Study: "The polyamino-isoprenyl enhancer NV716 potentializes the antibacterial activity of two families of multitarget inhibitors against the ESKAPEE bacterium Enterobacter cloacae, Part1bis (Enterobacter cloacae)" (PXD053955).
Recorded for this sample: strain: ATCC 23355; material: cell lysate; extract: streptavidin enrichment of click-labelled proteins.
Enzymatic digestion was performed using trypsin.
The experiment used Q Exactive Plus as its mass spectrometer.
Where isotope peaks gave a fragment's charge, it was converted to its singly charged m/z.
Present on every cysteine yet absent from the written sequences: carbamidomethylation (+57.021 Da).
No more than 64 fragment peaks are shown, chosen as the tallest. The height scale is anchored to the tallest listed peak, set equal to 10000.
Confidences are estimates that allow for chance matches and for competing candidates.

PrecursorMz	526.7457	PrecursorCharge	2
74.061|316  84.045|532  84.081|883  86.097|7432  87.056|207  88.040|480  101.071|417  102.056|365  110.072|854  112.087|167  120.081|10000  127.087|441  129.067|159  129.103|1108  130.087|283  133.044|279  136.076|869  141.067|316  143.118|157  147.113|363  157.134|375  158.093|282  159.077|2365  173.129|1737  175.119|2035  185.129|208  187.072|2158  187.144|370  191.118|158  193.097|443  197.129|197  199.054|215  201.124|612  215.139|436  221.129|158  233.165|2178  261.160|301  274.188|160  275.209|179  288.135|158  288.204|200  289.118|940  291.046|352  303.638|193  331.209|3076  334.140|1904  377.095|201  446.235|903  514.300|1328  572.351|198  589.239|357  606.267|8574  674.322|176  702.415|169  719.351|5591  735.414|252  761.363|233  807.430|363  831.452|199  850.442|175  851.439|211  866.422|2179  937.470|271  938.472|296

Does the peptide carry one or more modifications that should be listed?
No modification to report.

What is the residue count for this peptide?
Residue count: 9.

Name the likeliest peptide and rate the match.
* DAFICDGVR: 99%

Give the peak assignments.
y1+ (175.119), y2+ (274.188), y3+ (331.209), y4+ (446.235), y5+ (606.267), y5++ (303.638), y6+ (719.351), y7+ (866.422), b2+ (187.072), b3+ (334.140), y1-NH3+ (158.093), b5-H2O+ (589.239), a1+ (88.040), a2+ (159.077), int(FI-CO) (233.165), int(FI) (261.160), imm(L/I) (86.097), imm(R-NH3) (112.087), imm(F) (120.081), imm(C(cam)) (133.044)

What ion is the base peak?
That peak, m/z 120.081, is imm(F): the immonium ion of phenylalanine.

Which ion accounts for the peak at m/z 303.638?
Ion y5++ is the peak at m/z 303.638: the last 5 residues (CDGVR), charge 2+.

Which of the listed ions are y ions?
y1, y2, y3, y4, y5, y6 and y7.

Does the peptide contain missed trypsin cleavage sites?
Count: 0.